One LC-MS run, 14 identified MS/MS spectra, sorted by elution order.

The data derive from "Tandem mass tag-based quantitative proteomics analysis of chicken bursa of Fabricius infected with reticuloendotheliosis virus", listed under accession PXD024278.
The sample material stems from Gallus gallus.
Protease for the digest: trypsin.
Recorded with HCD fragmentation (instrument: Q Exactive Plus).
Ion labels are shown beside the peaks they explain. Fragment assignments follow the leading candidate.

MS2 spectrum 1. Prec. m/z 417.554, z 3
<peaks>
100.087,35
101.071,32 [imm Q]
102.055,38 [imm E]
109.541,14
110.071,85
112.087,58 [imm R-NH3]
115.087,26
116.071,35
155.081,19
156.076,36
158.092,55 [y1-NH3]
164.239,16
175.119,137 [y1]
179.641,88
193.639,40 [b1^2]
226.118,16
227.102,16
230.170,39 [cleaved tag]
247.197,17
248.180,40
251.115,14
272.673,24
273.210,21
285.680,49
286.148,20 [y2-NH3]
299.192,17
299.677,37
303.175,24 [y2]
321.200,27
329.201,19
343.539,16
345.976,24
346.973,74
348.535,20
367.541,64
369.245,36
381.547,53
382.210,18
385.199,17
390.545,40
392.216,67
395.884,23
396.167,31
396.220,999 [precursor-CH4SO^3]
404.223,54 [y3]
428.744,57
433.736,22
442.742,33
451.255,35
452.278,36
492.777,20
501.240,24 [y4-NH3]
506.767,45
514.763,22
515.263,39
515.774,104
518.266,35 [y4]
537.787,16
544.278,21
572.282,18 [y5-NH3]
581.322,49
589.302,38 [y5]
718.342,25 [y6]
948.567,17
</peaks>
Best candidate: (+229.16)-RM(+15.99)EANTQR
Estimated confidence: 90%
Calculated monoisotopic mass: 1249.6400 Da | Bond coverage: 7 of 7 | Precursor neutral mass: 1249.640 Da

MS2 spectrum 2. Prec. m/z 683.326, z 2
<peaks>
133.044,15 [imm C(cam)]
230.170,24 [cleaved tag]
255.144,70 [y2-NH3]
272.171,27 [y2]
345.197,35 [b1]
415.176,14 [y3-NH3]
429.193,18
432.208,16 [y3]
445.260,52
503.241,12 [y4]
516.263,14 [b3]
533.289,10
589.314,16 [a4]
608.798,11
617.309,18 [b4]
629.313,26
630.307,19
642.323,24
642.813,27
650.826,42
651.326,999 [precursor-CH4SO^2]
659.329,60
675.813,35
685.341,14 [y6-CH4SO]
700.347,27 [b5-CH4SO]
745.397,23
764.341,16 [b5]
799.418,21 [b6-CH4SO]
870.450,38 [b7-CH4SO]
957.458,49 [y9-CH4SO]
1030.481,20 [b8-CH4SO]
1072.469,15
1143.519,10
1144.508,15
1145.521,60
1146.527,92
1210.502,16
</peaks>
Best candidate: (+229.16)-DGNTM(+15.99)VAC(+57.02)PR
Estimated confidence: 90%
Calculated monoisotopic mass: 1364.6380 Da | Bond coverage: 7 of 9 | Precursor neutral mass: 1364.637 Da

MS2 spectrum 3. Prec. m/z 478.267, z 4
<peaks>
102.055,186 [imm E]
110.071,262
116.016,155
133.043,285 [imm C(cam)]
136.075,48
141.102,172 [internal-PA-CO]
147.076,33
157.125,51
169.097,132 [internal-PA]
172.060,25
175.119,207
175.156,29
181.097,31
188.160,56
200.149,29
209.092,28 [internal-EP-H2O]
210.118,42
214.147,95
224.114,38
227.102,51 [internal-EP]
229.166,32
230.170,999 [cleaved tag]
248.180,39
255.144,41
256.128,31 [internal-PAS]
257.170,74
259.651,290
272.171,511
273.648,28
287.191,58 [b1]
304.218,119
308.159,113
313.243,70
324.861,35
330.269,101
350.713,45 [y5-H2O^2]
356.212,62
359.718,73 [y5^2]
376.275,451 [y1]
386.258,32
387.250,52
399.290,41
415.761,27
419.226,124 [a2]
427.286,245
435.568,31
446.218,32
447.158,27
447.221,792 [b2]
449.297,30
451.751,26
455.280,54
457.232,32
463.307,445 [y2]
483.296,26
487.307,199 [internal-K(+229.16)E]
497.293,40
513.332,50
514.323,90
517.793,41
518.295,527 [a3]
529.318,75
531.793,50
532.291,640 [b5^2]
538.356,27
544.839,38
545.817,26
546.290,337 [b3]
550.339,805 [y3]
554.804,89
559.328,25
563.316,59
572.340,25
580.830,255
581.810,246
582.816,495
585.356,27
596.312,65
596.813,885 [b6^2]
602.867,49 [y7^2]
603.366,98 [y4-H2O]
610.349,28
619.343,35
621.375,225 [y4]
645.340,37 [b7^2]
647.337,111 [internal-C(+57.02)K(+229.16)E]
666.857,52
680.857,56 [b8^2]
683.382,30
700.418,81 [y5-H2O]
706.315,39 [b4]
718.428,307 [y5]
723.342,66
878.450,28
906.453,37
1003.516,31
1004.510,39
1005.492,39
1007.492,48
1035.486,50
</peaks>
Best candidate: (+229.16)-GC(+57.02)VC(+57.02)K(+229.16)EPASSK(+229.16)
Estimated confidence: 99%
Calculated monoisotopic mass: 1909.0370 Da | Bond coverage: 10 of 10 | Precursor neutral mass: 1909.039 Da

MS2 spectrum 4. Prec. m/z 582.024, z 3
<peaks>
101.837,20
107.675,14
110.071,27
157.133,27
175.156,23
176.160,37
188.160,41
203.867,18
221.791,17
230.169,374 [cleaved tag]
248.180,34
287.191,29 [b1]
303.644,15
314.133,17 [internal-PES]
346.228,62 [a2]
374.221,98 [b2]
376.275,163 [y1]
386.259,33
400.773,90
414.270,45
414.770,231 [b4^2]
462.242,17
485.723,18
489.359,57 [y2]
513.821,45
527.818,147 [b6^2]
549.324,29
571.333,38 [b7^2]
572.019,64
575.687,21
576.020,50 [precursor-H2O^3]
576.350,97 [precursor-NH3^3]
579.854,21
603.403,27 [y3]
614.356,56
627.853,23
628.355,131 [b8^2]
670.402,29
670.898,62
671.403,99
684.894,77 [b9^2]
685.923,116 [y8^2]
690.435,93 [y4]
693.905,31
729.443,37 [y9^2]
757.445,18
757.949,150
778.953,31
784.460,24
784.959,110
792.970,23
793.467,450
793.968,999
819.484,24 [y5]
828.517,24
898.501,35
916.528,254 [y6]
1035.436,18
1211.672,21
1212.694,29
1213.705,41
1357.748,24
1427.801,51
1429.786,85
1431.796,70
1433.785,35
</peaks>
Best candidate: (+229.16)-GSPK(+229.16)PESNIK(+229.16)
Estimated confidence: 99%
Calculated monoisotopic mass: 1743.0499 Da | Bond coverage: 8 of 9 | Precursor neutral mass: 1743.050 Da

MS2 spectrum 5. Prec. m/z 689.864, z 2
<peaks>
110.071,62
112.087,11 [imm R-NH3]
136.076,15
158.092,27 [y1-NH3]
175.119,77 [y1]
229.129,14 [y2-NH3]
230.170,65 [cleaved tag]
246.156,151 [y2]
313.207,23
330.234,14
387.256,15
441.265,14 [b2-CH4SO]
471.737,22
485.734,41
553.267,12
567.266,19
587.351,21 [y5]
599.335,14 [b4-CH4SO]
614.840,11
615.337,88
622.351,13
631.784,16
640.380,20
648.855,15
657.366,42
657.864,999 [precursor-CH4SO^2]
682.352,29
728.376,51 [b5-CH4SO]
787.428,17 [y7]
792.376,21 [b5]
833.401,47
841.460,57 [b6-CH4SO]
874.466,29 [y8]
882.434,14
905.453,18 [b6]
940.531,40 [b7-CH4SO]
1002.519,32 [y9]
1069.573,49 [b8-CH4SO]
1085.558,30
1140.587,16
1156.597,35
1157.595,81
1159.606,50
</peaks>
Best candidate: (+229.16)-M(+15.99)QSAELVEAR
Estimated confidence: 99%
Calculated monoisotopic mass: 1377.7125 Da | Bond coverage: 7 of 9 | Precursor neutral mass: 1377.713 Da

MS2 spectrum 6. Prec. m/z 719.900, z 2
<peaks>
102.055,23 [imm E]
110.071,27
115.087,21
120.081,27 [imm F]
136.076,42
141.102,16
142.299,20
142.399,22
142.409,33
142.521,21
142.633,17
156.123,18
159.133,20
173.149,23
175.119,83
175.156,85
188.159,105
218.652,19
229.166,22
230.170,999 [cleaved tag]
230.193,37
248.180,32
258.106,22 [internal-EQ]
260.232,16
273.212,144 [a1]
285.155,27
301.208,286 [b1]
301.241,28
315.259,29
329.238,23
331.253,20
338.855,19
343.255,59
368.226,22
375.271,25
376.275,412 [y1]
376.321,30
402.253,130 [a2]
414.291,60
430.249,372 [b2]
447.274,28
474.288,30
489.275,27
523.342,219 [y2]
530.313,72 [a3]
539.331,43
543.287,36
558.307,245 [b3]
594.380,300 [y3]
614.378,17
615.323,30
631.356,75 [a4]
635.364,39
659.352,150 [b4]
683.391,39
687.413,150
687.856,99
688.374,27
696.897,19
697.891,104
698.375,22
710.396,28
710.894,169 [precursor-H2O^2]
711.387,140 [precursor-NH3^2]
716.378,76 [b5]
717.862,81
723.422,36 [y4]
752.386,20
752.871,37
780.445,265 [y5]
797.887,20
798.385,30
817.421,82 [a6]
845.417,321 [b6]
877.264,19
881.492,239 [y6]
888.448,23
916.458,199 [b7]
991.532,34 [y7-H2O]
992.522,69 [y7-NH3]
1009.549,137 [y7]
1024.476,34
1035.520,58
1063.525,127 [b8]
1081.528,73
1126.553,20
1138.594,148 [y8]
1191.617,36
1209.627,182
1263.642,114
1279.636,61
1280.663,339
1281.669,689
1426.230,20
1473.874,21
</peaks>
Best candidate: (+229.16)-AEQTGEAFK(+229.16)
Estimated confidence: 99%
Calculated monoisotopic mass: 1437.7869 Da | Bond coverage: 8 of 8 | Precursor neutral mass: 1437.785 Da

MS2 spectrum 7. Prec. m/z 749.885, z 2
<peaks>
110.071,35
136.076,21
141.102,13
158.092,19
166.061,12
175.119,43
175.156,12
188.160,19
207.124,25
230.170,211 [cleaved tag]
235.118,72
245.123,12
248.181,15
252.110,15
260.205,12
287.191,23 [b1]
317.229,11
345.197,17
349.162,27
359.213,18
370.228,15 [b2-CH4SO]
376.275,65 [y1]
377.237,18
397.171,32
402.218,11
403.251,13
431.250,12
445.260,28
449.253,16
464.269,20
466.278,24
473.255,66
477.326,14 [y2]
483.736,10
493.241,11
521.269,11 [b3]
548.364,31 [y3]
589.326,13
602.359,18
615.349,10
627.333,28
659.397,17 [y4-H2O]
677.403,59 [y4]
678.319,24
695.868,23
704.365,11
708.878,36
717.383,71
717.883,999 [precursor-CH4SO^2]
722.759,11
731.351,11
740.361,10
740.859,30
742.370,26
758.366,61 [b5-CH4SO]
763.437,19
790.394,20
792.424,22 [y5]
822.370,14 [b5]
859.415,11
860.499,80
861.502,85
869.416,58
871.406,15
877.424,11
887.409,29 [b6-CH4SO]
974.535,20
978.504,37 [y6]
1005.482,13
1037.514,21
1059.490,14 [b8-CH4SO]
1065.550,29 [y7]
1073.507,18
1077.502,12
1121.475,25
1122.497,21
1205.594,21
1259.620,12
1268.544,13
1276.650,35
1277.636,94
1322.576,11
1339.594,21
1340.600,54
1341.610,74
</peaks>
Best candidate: (+229.16)-GM(+15.99)SWDEATK(+229.16)
Estimated confidence: 90%
Calculated monoisotopic mass: 1497.7539 Da | Bond coverage: 8 of 8 | Precursor neutral mass: 1497.755 Da

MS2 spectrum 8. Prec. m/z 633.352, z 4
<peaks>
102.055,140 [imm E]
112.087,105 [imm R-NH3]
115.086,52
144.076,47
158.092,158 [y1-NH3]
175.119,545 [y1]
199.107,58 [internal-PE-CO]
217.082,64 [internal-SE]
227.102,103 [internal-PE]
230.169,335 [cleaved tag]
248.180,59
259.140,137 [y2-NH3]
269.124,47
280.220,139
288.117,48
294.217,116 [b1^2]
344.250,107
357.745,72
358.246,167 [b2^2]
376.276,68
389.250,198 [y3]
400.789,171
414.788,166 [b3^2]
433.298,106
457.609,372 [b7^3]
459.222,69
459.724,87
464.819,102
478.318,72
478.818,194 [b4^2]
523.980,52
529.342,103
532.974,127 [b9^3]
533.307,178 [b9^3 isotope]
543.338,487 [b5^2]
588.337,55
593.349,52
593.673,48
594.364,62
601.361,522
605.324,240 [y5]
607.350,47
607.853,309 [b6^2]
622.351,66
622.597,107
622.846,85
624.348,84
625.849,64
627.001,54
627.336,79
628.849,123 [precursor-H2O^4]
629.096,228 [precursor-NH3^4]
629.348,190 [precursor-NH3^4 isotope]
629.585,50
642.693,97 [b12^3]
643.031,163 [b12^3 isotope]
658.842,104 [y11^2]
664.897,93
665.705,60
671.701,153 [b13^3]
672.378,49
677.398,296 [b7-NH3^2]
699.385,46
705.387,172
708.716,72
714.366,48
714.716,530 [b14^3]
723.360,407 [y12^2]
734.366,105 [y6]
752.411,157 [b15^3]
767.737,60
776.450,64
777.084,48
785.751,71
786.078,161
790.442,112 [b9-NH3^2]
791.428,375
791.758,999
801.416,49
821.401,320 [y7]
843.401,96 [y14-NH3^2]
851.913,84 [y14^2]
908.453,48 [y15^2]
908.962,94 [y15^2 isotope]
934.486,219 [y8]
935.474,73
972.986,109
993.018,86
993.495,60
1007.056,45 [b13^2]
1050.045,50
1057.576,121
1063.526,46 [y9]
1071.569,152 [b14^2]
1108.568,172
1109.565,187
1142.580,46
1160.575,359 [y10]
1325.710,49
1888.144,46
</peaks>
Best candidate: (+229.16)-K(+229.16)QLQEERPELSESELTR
Estimated confidence: 99%
Calculated monoisotopic mass: 2529.3804 Da | Bond coverage: 16 of 16 | Precursor neutral mass: 2529.379 Da

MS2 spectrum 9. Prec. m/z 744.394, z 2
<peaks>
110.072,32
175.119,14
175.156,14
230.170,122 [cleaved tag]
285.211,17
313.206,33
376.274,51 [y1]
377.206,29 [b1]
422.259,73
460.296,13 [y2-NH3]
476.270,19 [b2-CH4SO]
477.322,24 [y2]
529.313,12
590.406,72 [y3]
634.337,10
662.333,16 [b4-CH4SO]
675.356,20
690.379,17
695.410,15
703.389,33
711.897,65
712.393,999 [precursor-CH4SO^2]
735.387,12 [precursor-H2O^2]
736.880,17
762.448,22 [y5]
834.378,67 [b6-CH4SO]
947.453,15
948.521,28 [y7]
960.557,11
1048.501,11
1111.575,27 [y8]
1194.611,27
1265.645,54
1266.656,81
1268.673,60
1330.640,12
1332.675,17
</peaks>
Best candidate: (+229.16)-M(+15.99)YGEGDLTK(+229.16)
Estimated confidence: 90%
Calculated monoisotopic mass: 1486.7743 Da | Bond coverage: 6 of 8 | Precursor neutral mass: 1486.773 Da

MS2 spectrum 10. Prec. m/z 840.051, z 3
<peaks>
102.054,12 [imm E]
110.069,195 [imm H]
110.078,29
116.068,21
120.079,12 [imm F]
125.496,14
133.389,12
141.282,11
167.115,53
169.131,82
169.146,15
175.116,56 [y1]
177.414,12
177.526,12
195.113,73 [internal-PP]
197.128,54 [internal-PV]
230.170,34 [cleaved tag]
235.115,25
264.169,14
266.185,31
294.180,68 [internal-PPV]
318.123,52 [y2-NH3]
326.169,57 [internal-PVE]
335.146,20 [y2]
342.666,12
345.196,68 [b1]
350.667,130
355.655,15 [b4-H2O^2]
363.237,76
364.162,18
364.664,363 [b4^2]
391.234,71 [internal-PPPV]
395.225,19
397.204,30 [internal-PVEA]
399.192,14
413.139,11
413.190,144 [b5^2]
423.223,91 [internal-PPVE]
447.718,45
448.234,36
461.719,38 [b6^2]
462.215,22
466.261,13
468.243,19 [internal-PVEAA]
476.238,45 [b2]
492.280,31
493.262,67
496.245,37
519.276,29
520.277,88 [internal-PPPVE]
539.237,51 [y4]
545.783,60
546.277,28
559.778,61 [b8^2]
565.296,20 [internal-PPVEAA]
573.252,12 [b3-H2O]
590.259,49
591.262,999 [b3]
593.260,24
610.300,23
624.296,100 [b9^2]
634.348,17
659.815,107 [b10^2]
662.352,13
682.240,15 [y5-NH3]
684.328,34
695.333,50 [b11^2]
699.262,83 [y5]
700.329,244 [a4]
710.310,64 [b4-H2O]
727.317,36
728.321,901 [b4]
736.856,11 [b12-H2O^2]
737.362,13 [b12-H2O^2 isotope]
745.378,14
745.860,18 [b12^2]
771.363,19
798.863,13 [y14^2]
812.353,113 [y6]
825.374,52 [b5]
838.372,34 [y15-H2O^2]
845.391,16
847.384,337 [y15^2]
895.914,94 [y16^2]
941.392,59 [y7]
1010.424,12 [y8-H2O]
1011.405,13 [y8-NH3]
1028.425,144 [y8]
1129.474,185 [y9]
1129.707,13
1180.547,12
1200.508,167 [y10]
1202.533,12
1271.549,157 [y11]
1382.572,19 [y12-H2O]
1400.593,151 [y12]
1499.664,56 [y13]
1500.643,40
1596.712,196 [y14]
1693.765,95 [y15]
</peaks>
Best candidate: (+229.16)-DMDHPPPVEAATSELC(+57.02)GFC(+57.02)R
Estimated confidence: 99%
Calculated monoisotopic mass: 2517.1290 Da | Bond coverage: 18 of 19 | Precursor neutral mass: 2517.131 Da

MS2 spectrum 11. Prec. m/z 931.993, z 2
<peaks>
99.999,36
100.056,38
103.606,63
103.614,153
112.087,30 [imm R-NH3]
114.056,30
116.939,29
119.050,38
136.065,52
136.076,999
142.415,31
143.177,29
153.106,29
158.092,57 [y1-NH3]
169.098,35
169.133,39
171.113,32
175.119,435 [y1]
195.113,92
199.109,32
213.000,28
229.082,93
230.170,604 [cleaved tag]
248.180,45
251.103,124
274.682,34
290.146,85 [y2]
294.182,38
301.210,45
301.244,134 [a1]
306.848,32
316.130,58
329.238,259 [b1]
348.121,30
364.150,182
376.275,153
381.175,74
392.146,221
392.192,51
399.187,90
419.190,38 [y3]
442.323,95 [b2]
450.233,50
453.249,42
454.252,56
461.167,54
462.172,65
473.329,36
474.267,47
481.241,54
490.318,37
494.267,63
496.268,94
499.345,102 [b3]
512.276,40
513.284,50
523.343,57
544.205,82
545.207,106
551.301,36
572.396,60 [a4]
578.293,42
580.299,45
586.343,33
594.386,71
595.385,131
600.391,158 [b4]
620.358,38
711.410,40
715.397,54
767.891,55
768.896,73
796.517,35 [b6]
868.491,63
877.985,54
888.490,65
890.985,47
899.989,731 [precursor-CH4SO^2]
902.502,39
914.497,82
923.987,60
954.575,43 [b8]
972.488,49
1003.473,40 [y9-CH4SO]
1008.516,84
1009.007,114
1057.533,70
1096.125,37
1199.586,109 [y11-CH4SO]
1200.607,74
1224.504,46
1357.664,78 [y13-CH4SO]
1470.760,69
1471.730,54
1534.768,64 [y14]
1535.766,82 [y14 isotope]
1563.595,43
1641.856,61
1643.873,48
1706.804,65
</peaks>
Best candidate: (+229.16)-VLGTPVASIEM(+15.99)TEDR
Estimated confidence: 99%
Calculated monoisotopic mass: 1861.9658 Da | Bond coverage: 9 of 14 | Precursor neutral mass: 1861.971 Da

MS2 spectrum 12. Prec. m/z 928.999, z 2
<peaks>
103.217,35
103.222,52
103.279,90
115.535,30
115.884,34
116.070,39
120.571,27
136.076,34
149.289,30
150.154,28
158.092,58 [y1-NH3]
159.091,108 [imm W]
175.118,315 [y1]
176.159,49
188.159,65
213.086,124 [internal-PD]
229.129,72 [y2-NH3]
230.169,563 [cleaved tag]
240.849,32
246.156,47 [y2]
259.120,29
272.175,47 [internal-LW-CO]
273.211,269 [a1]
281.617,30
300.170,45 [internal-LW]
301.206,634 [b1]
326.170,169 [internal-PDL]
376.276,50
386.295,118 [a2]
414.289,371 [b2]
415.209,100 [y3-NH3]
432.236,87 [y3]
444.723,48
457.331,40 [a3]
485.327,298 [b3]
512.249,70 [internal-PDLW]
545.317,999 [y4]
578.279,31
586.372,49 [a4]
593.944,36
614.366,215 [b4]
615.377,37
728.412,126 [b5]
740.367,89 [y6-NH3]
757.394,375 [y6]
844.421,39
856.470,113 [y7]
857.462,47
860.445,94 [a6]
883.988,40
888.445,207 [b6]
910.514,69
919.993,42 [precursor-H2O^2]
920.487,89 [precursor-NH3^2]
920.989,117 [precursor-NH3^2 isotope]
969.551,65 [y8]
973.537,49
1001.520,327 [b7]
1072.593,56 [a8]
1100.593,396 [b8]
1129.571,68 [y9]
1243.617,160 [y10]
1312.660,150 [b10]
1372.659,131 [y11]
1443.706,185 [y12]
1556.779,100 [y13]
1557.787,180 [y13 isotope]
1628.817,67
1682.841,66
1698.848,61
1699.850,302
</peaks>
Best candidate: (+229.16)-ALAENC(+57.02)LVPDLWAR
Estimated confidence: 99%
Calculated monoisotopic mass: 1855.9817 Da | Bond coverage: 12 of 13 | Precursor neutral mass: 1855.983 Da

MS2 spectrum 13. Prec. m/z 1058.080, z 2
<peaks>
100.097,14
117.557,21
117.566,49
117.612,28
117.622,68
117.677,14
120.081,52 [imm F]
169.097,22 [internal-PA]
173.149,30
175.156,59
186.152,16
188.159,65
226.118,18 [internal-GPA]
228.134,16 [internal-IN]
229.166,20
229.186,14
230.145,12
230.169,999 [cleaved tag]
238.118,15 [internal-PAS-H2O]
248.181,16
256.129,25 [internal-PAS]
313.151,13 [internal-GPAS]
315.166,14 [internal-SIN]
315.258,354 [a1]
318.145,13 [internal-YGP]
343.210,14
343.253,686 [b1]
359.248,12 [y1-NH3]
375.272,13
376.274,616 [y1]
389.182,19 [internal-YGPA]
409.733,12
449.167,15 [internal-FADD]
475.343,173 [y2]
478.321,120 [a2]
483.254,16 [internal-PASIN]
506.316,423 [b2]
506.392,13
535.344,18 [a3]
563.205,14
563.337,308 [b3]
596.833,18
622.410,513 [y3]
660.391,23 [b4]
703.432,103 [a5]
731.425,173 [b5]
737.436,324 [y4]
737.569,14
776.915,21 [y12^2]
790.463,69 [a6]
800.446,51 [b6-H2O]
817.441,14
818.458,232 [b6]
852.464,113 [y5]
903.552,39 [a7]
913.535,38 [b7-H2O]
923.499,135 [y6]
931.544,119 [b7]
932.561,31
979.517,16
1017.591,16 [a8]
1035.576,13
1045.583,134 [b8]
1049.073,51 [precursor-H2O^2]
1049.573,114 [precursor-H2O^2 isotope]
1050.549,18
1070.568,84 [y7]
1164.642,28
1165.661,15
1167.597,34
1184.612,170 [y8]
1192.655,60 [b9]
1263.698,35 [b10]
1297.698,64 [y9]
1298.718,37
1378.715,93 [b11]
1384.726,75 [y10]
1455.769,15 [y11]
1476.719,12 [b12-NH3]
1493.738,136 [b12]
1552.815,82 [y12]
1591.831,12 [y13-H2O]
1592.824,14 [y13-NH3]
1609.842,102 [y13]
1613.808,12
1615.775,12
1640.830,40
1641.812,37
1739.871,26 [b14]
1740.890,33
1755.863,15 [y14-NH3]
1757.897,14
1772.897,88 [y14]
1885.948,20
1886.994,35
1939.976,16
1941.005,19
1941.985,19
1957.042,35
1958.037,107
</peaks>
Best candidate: (+229.16)-LYGPASINFADDFVK(+229.16)
Estimated confidence: 99%
Calculated monoisotopic mass: 2114.1454 Da | Bond coverage: 14 of 14 | Precursor neutral mass: 2114.145 Da

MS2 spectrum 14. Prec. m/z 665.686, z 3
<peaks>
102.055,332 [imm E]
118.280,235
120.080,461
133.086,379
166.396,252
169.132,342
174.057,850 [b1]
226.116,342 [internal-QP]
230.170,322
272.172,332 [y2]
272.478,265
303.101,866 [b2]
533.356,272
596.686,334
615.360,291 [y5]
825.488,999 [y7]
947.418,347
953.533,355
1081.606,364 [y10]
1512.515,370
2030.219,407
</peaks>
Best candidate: (+42.01)-MEISSAGPVGAQPLLMVPR
Estimated confidence: 90%
Calculated monoisotopic mass: 1994.0329 Da | Bond coverage: 6 of 18 | Precursor neutral mass: 1994.036 Da